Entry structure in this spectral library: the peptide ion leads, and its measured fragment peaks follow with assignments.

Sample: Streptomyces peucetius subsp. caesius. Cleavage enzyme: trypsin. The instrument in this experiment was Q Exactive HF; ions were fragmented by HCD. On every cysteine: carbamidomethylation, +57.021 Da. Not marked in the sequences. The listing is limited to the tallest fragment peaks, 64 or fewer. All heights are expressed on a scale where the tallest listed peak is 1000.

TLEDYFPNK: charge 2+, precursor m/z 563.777
-----
84.045(181) = immonium E-H2O
84.081(417) = immonium K-NH3
86.097(1000) = immonium L/I
87.056(52) = immonium N
88.040(48) = immonium D
101.071(142)
102.055(165) = immonium E
104.054(59)
110.072(208)
112.087(71)
115.087(77)
120.081(357) = immonium F
129.102(485) = y_1-H2O
130.087(101) = y_1-NH3
136.076(377) = immonium Y
141.103(69)
143.118(294)
147.113(124) = y_1
157.134(87)
158.093(56)
159.077(47)
159.092(64)
169.098(51)
169.134(96)
171.113(129)
173.092(64)
173.129(192)
175.119(326)
181.097(58)
185.128(71)
185.166(73)
187.072(67)
187.108(49)
187.144(725) = a_2
197.129(66) = b_2-H2O
199.107(83)
199.181(50)
201.123(167)
212.103(67)
215.139(171) = b_2
226.119(57)
249.160(64)
261.156(48) = y_2
274.188(70)
318.181(58)
328.202(49)
332.698(108)
358.209(286) = y_3
363.697(48)
418.267(52)
469.278(61)
490.261(79)
505.275(63) = y_4
556.299(50)
586.366(52)
589.330(84)
672.864(49)
729.410(55)
779.932(52)
797.421(47)
842.403(184)
912.415(54) = y_7
926.467(54)
941.475(55)
-----
Match confidence: 0.99

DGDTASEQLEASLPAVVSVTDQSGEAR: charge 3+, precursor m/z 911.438
-----
217.082(88) = int. DT
226.119(94)
227.103(99)
240.134(93)
240.171(112)
246.157(321) = y_2
268.166(508) = int. PAV
289.162(123)
297.156(91)
314.172(85) = int. LEA
339.240(115)
345.142(110) = int. SEQ
356.146(102)
359.175(88)
367.235(142) = int. PAVV
389.130(86) = b_4
432.222(150) = y_4
436.254(124)
442.159(85) = b_5-H2O
460.167(103) = b_5
473.272(205)
519.252(202) = y_5
630.287(113) = y_6-NH3
647.311(466) = y_6
710.380(96)
735.657(98)
762.336(407) = y_7
774.383(145)
800.499(112)
804.307(111) = b_8
833.410(85)
863.385(1000) = y_8
902.446(115)
915.471(315)
917.381(138) = b_9
962.454(350) = y_9
1007.629(95)
1013.617(160)
1014.604(97)
1028.417(87) = b_10-H2O
1030.567(94)
1031.481(90) = y_10-H2O
1046.427(118) = b_10
1049.487(947) = y_10
1062.537(203)
1101.617(162)
1102.985(85)
1117.438(131)
1142.646(112)
1148.552(490) = y_11
1177.501(88)
1186.476(212) = b_12-H2O
1204.492(90) = b_12
1209.608(184)
1247.610(117) = y_12
1248.643(143)
1290.577(94)
1299.569(207) = b_13-H2O
1317.587(113) = b_13
1318.641(113)
1415.723(366) = y_14
1416.706(276)
1428.750(105)
1484.793(128)
-----
Match confidence: 0.99